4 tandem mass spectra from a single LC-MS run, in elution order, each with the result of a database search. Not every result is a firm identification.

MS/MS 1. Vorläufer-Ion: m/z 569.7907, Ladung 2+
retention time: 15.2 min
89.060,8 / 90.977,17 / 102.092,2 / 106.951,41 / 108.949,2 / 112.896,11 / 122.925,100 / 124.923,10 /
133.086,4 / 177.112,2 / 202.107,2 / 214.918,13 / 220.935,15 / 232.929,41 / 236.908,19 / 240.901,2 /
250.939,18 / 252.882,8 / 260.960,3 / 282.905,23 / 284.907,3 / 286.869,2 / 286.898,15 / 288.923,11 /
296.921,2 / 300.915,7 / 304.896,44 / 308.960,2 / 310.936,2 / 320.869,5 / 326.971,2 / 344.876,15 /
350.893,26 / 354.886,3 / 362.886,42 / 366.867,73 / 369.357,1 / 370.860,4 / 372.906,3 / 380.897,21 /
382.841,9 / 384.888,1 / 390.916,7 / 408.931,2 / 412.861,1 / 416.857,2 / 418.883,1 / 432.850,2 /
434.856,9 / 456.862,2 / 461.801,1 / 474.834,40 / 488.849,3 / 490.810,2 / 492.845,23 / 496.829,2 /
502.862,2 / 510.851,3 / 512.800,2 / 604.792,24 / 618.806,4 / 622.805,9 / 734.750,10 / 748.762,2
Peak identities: none
Putative peptide: no peptide assigned

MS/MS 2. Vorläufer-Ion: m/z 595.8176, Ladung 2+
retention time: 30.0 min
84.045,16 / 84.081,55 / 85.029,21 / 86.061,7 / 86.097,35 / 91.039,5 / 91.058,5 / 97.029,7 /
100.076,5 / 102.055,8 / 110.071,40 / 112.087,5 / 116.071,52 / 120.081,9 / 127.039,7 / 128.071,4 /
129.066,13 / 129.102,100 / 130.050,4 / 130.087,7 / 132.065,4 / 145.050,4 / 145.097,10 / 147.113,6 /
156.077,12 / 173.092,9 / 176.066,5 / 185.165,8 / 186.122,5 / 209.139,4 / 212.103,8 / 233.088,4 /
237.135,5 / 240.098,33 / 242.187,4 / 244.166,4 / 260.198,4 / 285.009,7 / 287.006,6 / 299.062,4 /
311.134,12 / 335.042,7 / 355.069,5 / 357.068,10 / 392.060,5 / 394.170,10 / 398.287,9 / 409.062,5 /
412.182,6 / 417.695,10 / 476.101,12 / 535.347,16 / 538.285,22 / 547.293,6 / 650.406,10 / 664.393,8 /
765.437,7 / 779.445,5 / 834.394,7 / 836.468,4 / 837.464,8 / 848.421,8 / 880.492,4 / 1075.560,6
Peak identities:
- y1, 116.07
- y2, 244.17
- y5, 650.41
- y6, 779.45
- y7, 880.49
- b2, 240.10
- b3, 311.13
- b4, 412.18
- b7, 834.39
- b7++, 417.70
- b9, 1075.56
- b9++, 538.29
- b4-H2O, 394.17
- a1, 84.05
- a2, 212.10
- int. RLK, 398.29
- int. HRLK, 535.35
- imm(K-NH3), 84.08
- imm(L/I), 86.10
- imm(E), 102.06
- imm(H), 110.07
- imm(R-NH3), 112.09
Putative peptide: [Gln->pyro-Glu]-QQATEHRLKP
Reliability: 95%
Not ruled out: none in contention
Chemical formula: C51H83N17O16
Precursor error: +0.2 ppm
Protein's organism: Homo sapiens
Order not fixed by the main ion series: Q1-Q2, H6-R7

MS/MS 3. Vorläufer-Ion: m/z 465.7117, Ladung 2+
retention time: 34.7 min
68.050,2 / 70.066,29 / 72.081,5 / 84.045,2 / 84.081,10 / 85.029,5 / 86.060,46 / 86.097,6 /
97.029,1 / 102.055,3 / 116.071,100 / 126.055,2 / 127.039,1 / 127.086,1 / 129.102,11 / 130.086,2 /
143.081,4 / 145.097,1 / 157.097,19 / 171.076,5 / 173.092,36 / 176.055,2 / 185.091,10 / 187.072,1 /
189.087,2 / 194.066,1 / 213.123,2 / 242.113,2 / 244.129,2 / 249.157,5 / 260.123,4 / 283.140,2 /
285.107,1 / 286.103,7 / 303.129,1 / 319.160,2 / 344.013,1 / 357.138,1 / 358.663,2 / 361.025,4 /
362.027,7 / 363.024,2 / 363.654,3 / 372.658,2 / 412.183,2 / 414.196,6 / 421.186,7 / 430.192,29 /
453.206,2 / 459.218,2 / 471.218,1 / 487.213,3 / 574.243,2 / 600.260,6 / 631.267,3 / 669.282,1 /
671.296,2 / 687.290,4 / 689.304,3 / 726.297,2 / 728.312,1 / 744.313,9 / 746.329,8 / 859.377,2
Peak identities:
- y1, 116.07
- y2, 173.09
- y3, 260.12
- y5, 414.20
- y8, 687.29
- b2, 244.13
- b4, 430.19
- b6, 574.24
- b7, 671.30
- y3-H2O, 242.11
- y8-H2O, 669.28
- b3-H2O, 283.14
- b4-H2O, 412.18
- int. PS-CO, 157.10
- int. PS, 185.09
- int. GE, 187.07
- imm(P), 70.07
- imm(E-H2O), 84.05
- imm(K-NH3), 84.08
- imm(E), 102.06
Putative peptide: DKGESGPSGP
Reliability: 95%
Not ruled out: none in contention
Chemical formula: C37H59N11O17
Precursor error: -0.2 ppm
Protein's organism: Homo sapiens
Order not fixed by the main ion series: D1-K2, G3-E4

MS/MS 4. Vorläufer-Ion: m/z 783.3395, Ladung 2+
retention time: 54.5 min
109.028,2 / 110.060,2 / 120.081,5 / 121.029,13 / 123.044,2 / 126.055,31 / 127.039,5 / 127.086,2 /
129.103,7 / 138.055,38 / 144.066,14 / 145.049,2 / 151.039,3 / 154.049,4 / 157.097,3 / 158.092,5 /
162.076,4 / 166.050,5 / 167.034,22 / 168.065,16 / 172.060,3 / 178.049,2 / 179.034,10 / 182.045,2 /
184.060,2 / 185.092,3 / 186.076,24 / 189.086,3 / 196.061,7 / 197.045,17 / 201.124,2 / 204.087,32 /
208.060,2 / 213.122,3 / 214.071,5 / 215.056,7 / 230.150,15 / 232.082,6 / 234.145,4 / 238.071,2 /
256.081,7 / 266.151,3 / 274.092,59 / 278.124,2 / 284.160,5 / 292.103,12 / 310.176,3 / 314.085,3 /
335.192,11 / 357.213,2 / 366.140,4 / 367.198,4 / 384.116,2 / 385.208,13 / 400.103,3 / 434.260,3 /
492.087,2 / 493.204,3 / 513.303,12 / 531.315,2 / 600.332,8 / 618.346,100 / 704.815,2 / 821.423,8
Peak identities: none
Putative peptide: unassigned

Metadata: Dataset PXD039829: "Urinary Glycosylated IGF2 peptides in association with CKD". The sample was sourced from Homo sapiens. The sample: material: urine; method: CE-MS/MS, Orbitrap Velos, positive mode, HCD. There was no protease digestion in this experiment.